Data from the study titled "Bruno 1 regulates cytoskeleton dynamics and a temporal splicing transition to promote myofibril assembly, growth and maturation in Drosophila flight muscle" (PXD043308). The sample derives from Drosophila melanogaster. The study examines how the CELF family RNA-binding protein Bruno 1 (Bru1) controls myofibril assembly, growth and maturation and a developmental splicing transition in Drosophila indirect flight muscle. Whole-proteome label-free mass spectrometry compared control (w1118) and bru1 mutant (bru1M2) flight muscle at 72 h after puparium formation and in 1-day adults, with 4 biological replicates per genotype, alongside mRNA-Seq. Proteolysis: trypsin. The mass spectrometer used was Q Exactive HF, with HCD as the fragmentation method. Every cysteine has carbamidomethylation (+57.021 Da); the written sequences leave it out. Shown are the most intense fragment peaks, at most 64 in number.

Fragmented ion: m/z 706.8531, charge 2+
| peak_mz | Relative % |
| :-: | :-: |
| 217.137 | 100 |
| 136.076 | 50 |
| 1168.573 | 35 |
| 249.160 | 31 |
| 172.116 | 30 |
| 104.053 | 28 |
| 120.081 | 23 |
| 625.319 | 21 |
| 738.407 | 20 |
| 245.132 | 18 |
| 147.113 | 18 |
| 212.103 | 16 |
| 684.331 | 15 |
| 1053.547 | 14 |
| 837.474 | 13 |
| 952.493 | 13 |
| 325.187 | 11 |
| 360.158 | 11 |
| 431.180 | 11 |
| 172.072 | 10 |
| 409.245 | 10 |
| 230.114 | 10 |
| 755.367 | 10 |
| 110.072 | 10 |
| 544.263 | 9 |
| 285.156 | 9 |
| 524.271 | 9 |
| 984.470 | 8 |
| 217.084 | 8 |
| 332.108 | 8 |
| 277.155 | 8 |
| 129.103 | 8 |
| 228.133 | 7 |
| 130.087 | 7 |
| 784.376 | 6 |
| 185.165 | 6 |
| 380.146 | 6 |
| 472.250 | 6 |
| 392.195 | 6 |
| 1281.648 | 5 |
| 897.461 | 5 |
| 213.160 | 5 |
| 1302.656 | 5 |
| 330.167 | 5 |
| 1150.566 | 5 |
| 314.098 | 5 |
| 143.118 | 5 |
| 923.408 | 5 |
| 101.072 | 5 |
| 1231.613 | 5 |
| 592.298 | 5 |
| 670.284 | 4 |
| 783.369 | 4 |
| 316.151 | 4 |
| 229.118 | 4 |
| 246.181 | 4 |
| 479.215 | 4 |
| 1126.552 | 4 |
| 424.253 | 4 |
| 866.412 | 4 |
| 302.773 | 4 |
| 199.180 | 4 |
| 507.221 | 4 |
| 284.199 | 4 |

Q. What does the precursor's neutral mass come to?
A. Multiplying (m/z − 1.00728) by 2 gives a neutral mass of 1411.692 Da.

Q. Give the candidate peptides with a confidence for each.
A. MLDTDVITDYVK
Certainty: firm, 99%
Alternatives: none

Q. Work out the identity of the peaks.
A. 147.11 -> y1, 246.18 -> y2, 409.25 -> y3, 524.27 -> y4, 625.32 -> y5, 738.41 -> y6, 837.47 -> y7, 952.49 -> y8, 1053.55 -> y9, 1168.57 -> y10, 1281.65 -> y11, 245.13 -> b2, 360.16 -> b3, 129.10 -> y1-H2O, 130.09 -> y1-NH3, 1150.57 -> y10-H2O, 217.14 -> a2, 185.17 -> internal VI-CO, 213.16 -> internal VI, 229.12 -> internal LD, 314.10 -> internal DTD-H2O, 316.15 -> internal TDV, 330.17 -> internal LDT, 332.11 -> internal DTD, 380.15 -> internal TDY, 431.18 -> internal DTDV, 479.22 -> internal TDYV, 104.05 -> imm M, 136.08 -> imm Y
Probably co-isolated: YINPNLVAFVTQAPDSTHK (3+), giving 277.16 -> b2, 472.25 -> y4, 684.33 -> y6, 755.37 -> y7, 984.47 -> y9